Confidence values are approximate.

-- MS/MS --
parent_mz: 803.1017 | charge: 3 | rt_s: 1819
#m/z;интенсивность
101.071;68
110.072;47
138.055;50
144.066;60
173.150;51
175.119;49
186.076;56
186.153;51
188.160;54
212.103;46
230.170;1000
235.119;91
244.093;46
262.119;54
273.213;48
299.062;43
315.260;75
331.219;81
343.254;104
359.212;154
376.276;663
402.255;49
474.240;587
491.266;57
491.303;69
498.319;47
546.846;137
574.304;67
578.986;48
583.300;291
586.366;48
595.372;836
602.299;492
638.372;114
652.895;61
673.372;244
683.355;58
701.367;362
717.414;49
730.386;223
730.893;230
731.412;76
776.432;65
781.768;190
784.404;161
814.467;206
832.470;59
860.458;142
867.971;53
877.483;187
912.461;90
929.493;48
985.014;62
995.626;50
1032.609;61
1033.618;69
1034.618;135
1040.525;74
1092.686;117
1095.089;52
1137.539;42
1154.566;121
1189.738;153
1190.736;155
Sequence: [TMT6plex]-EDQVM[Oxidation]QQNPPK[TMT6plex]FDK[TMT6plex]
Certainty: 99%
PTMs: a TMT 6/10/11-plex tag on the N-terminus, oxidation on M5, a TMT 6/10/11-plex tag on K11 and a TMT 6/10/11-plex tag on K14; Formula: C97[13C]12H174N23[15N]3O32S; Calculated monoisotopic mass: 2406.2822 Da; Precursor error: +0.5 ppm; Bond coverage: 10 of 13; Observed mass: 2406.283 Da
Explained peaks: 101.071 = Q immonium | 212.103 = NP internal | 230.170 = intact tag | 244.093 = DQ internal | 331.219 = a1 | 359.212 = b1 | 376.276 = y1 | 474.240 = b2 | 491.303 = y2 | 498.319 = y4(2+) | 546.846 = y5(2+) | 574.304 = a3 | 586.366 = y6-H2O(2+) | 595.372 = y6(2+) | 602.299 = b3 | 638.372 = y3 | 673.372 = a4 | 683.355 = b4-H2O | 701.367 = b4 | 717.414 = PK[TMT6plex]FD internal | 781.768 = precursor-CH4SO(3+) | 784.404 = b5-CH4SO | 814.467 = PPK[TMT6plex]FD internal | 912.461 = b6-CH4SO | 995.626 = y4 | 1040.525 = b7-CH4SO | 1092.686 = y5 | 1154.566 = b8-CH4SO | 1189.738 = y6 | 1190.736 = y6+i

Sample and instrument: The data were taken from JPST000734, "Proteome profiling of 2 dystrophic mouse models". Derived from Mus musculus. Conditions of this sample: strain: C57BL/6 background; material: tibialis anterior muscle; health: mixed: healthy and Duchenne muscular dystrophy models; time: 80 weeks of age; multiplexed genotypes: wild type, mdx, mdx52 (3 mice each); fraction: IEF fraction 48. Protease used: trypsin. Note that the data were acquired on Q Exactive with HCD fragmentation.